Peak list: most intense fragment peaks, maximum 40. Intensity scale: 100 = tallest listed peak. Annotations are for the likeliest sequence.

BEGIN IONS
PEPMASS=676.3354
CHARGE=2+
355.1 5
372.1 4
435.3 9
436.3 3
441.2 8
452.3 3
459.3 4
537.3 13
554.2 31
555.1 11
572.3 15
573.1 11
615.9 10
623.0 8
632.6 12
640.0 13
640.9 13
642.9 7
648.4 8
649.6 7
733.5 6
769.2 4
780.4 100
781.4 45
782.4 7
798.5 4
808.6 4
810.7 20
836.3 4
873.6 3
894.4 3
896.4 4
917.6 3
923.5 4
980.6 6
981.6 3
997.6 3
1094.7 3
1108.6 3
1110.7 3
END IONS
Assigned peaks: 355.1 b3-NH3+, 372.1 b3+, 435.3 y3+, 436.3 y3+ 13C, 441.2 b4-H2O+, 459.3 b4+, 554.2 b5-H2O+, 555.1 b5-H2O+ 13C, 572.3 b5+, 780.4 y6+, 781.4 y6+ 13C, 917.6 b8+, 980.6 y8+, 981.6 y8+ 13C, 997.6 b9-NH3+, 1108.6 y9+
Proposed sequence: NEQSIPTFPYR
Match probability: 99%
Alternatives: none
Formula: C61H90N16O19
Precursor error: -0.4 ppm
Explained intensity: 59%
Measured neutral mass: 1350.656 Da
Residues whose order the peaks leave open: N1-E2, P6-F8, P9-R11

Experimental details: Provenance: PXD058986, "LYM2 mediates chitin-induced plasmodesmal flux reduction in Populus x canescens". Species of origin: Populus tremula x Populus alba. Experimental condition: strain: INRA 717-1B4; material: leaf; extract: chitin bead affinity pull-down, SDS-PAGE gel slice in-gel tryptic digest. Digested with trypsin. These spectra were measured on LTQ Orbitrap Velos. Expect fragment mass errors of up to 0.5 m/z.